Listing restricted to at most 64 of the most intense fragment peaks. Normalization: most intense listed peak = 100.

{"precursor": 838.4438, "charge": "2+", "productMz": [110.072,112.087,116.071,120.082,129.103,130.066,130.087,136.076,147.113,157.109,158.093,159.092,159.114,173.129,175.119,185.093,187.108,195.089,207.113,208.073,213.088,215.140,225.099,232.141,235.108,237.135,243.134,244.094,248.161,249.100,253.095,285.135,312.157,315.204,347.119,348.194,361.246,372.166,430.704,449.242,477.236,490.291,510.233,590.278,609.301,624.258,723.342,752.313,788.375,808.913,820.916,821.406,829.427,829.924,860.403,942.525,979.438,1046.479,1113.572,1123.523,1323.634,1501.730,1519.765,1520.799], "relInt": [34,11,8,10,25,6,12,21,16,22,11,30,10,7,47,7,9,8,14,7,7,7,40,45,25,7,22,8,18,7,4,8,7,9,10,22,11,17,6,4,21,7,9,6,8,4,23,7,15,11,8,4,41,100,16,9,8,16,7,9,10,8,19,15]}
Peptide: RPVSIVE[Methyl]SC[Carbamidomethyl]AMASVR (unlikely)
Precursor neutral mass: 1674.873 Da
Fragment matches:
mz,ion
175.119,y1
1123.523,y10
1323.634,y12
1519.765,y14
1113.572,b10
157.109,y1-H2O
158.093,y1-NH3
237.135,b2-NH3
829.427,precursor-H2O^2
829.924,precursor-NH3^2
112.087,imm. R-NH3

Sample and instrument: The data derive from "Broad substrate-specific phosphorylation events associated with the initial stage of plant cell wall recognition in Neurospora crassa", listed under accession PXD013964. The sample is from Neurospora crassa. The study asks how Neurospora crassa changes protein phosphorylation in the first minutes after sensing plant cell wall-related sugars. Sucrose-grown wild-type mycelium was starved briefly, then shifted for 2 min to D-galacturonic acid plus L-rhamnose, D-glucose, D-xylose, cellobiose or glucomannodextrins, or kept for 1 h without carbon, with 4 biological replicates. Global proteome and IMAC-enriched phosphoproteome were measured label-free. Sample details: strain: FGSC 2489; genotype: wild type; medium: Vogel's salts, pre-grown on 2% sucrose; treatment: D-galacturonic acid + L-rhamnose; dose: 1 mM each; time: 2 minute. Enzyme used for proteolysis: trypsin. The peptides were measured on Q Exactive.